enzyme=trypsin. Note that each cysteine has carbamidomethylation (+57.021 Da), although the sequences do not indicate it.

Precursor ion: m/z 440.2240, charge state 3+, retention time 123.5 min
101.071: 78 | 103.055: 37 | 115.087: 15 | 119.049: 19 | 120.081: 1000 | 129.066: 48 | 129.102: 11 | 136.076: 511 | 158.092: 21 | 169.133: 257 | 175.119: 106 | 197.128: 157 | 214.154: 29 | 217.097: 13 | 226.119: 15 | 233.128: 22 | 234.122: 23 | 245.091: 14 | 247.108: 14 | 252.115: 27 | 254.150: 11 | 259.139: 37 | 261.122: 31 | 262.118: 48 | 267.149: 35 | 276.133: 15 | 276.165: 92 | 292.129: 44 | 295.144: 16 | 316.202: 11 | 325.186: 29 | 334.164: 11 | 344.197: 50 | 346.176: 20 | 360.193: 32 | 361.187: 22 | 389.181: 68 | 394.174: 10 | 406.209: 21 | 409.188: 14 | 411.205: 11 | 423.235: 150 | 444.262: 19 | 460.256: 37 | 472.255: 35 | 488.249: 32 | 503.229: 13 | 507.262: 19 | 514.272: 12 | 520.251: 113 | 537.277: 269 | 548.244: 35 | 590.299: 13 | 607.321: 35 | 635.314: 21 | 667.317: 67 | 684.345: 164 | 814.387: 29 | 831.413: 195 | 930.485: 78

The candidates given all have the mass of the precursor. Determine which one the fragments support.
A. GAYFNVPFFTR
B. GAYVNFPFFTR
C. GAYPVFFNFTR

C, which is GAYPVFFNFTR. The number of matched b and y ions is 6 for A, 6 for B and 13 for C.

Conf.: 99%
Identified fragments: y1 = 175.119, y2 = 276.165, y3 = 423.235, y4 = 537.277, y5 = 684.345, y6 = 831.413, y7 = 930.485, y8^2 = 514.272, b2 = 129.066, b3 = 292.129, b4 = 389.181, b5 = 488.249, b6 = 635.314, y1-NH3 = 158.092, y2-NH3 = 259.139, y3-NH3 = 406.209, y4-NH3 = 520.251, y5-NH3 = 667.317, y5-NH3^2 = 334.164, y6-NH3 = 814.387, a2 = 101.071, a4 = 361.187, a5 = 460.256, a6 = 607.321, int PV-CO = 169.133, int PV = 197.128, int YP-CO = 233.128, int FN-CO = 234.122, int YP = 261.122, int FN = 262.118, int FF-CO = 267.149, int FF = 295.144, int PVF = 344.197, int YPV = 360.193, int FFN = 409.188, int YPVF = 507.262, Imm-F = 120.081, Imm-Y = 136.076